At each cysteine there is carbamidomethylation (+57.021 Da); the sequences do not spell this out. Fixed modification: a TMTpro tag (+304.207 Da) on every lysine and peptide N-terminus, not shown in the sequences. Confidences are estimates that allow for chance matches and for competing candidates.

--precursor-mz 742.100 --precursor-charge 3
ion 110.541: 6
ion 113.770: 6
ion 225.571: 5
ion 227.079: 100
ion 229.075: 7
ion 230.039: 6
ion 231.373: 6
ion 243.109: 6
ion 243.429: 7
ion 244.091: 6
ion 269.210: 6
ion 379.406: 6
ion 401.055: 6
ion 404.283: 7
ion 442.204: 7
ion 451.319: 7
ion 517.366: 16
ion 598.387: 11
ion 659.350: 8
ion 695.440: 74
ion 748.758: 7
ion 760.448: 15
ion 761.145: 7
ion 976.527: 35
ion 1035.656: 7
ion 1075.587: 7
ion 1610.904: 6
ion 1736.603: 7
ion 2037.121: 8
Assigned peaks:
* 451.32 = y1 +K
* 598.39 = y2 +F
* 695.44 = y3 +P
* 1035.66 = y6 +QLV
* 404.28 = b1 +V
* 517.37 = b2 +I
* 760.45 = b5 +N[+0.9840]GA
* 976.53 = b7 +TD
* 1075.59 = b8 +V
* 243.11 = internal NQ
* 244.09 = internal N[+0.9840]GA
Best candidate: VIN[+0.9840]GATDVNQLVPFK (0.95)
Modifications: deamidation on N3; Chemical formula: C89[13C]14H168N20[15N]4O29; Monoisotopic mass: 2223.2760 Da; Bond coverage: 9 of 14; Neutral mass: 2223.278 Da

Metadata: Digest: trypsin. Note that the instrument was Orbitrap Exploris 480. The peak lists were processed by MaxQuant, which moves fragments of known charge to their 1+ m/z.